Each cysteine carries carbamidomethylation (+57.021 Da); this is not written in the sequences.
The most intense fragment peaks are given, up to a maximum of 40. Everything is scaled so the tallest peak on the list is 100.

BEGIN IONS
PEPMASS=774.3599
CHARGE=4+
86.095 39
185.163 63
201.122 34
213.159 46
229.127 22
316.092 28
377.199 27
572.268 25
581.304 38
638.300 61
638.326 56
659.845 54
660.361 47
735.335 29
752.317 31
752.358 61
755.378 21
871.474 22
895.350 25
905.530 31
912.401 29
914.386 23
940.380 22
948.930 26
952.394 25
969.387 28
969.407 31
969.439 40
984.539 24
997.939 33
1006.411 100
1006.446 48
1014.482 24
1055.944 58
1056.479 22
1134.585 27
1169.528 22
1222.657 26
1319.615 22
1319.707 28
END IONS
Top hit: LVSLSEQNLVDCSRPQGNQGCNGGFMAR
Assignment confidence: probable, 90%
Modified residues: only the fixed ones | Chemical formula: C125H204N42O44S3 | Precursor error: -2.4 ppm | Share of listed intensity explained: 49% | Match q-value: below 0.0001 | Protein match: Cathepsin L2 (CTSV, O60911) | Position in protein: 158-185 | Species: Homo sapiens | Precursor neutral mass: 3093.410 Da
Explained peaks: 86.095 [immonium L/I] | 185.163 [a(2)] | 201.122 [internal SL] | 213.159 [b(2)] | 229.127 [y(2)-NH3] | 377.199 [y(3)] | 638.300 [y(6)] | 735.335 [y(7)-NH3] | 752.358 [y(7)] | 895.350 [y(8)-NH3] | 940.380 [y(17)-NH3^2] | 952.394 [y(9)-NH3] | 969.407 [y(9)] | 984.539 [b(9)] | 1006.411 [y(18)^2] | 1055.944 [y(19)^2] | 1169.528 [y(21)^2]

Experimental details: The sample material stems from Homo sapiens. Proteolysis: trypsin. Acquisition was done on TripleTOF 5600.